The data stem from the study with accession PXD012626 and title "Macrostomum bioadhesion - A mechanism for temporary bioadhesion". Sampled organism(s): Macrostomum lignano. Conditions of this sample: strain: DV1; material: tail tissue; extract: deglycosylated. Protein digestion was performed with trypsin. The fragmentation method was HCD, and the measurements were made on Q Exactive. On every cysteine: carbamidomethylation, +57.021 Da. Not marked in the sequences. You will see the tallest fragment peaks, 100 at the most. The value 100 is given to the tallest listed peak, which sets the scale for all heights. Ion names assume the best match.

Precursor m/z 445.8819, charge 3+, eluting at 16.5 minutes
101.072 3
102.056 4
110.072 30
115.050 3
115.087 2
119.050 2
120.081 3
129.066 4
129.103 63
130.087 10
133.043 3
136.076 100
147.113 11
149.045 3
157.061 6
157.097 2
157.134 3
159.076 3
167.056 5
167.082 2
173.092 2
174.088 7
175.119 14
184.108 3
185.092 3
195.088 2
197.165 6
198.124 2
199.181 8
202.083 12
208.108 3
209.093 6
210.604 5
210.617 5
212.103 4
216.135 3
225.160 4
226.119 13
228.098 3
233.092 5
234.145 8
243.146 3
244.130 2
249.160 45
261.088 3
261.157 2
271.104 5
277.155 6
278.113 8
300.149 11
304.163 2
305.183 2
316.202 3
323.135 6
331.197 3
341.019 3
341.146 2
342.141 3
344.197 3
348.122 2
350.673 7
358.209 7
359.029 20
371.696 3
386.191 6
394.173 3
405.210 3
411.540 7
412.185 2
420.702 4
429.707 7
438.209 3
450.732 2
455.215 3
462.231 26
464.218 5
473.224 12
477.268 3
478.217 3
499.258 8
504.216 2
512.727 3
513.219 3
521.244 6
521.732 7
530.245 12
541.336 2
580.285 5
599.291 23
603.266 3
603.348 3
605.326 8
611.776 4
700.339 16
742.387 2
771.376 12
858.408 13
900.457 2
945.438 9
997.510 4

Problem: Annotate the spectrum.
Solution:
m/z 102.056: Imm-E
m/z 110.072: Imm-H
m/z 136.076: Imm-Y
m/z 159.076: internal-SA
m/z 173.092: internal-AT
m/z 174.088: internal-NS-CO
m/z 175.119: y1
m/z 195.088: internal-HG
m/z 202.083: internal-NS
m/z 249.160: a2
m/z 277.155: b2
m/z 278.113: internal-YN
m/z 300.149: y5^2+
m/z 304.163: y2
m/z 350.673: y6^2+
m/z 386.191: y7^2+
m/z 405.210: y3
m/z 420.702: y8-H2O^2+
m/z 429.707: y8^2+
m/z 462.231: y4
m/z 464.218: y9-H2O^2+
m/z 473.224: y9^2+
m/z 521.244: y10-H2O^2+
m/z 521.732: y10-NH3^2+
m/z 530.245: y10^2+
m/z 599.291: y5
m/z 603.266: y11-NH3^2+
m/z 611.776: y11^2+
m/z 700.339: y6
m/z 771.376: y7
m/z 858.408: y8
m/z 945.438: y9

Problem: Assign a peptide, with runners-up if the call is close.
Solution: LYNSSATHGTER (almost certain, 99%)
Likely co-fragmented peptide: KLIADNKPSAHGATAASK, charge 4, m/z 445.75; its peaks: y1 147.113, y2 234.145, y3 305.183, y5 477.268, b5 541.336, y7 605.326, y8 742.387, y10 900.457, y11 997.510